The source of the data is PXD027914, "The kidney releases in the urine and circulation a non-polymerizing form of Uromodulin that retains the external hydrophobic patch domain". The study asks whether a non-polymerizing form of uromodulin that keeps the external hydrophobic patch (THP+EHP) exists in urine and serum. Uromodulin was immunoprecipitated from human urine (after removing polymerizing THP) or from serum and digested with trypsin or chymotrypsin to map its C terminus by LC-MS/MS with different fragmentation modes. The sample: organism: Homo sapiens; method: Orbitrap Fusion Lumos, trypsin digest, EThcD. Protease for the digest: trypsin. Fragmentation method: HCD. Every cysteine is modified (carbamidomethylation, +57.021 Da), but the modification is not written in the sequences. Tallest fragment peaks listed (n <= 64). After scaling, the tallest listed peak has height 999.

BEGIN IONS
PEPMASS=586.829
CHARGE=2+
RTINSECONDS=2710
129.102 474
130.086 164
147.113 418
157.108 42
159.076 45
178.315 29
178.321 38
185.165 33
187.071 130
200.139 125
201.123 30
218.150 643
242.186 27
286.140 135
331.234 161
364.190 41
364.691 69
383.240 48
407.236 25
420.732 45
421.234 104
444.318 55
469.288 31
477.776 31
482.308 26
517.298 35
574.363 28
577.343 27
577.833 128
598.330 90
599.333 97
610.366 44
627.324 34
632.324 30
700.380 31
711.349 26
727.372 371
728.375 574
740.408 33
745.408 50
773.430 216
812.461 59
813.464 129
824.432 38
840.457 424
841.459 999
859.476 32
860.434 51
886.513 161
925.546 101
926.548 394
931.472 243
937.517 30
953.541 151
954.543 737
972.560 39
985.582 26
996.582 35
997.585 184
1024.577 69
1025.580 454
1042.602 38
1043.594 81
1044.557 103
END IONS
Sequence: KLADIDADLAK
Conf.: confident, 99%
PTMs: none | Share of listed intensity explained: 34% | Precursor neutral mass: 1171.643 Da | Stretches of unproven order: A7-D8
What each peak is:
y1 147.113
y2 218.150
y3 331.234
y5 517.298
y6 632.324
y7 745.408
y8 860.434
y9 931.472
y10 1044.557
b2 242.186
y1-18 129.102
y1-17 130.086
y2-18 200.139
y2-17 201.123
y7-17 728.375
y7-17^2 364.691
Another precursor seems to contribute: RQALEELIAK (2+), giving y4 444.318, b4 469.288, b5 598.330, b6 727.372, b7 840.457, b8 953.541, b9 1024.577